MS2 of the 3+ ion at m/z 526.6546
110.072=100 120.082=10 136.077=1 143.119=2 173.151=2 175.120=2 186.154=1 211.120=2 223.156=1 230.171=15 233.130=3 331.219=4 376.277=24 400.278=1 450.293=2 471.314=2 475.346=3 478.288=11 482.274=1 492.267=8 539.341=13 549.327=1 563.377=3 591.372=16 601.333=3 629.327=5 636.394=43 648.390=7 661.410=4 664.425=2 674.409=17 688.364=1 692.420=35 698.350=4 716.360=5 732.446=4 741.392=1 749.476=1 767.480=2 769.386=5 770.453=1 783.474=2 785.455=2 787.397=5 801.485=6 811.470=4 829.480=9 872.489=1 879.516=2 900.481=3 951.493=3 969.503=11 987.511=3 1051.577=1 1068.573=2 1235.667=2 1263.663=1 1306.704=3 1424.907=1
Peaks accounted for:
110.072	imm H
636.394	y3
692.420	b4
376.277	y1
674.409	b4-H2O
591.372	b3
230.171	whole tag
539.341	y2
478.288	b2
120.082	imm F
829.480	b5
801.485	a5
811.470	b5-H2O
331.219	b1
732.446	y4-NH3
563.377	a3
664.425	a4
450.293	a2
749.476	y4
136.077	imm Y
Best hit: (tmt)-TFITHIPYK(tmt)
Conf.: 0.99
Formula: C71[13C]8H122N14[15N]2O17 | Calculated monoisotopic mass: 1576.9383 Da | Error: +2.3 ppm | Bonds covered: 8 of 8 | Protein's organism: Cupriavidus necator | Observed mass: 1576.942 Da | Order not fixed by the main ion series: none

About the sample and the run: Sample origin: Cupriavidus necator H16. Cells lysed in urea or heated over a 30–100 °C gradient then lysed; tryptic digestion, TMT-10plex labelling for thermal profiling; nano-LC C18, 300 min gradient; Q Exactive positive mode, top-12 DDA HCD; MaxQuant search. Experimental condition: strain: H16; material: cells. Proteolysis: trypsin. The experiment used Q Exactive as its mass spectrometer. Where isotope peaks gave a fragment's charge, it was converted to its singly charged m/z.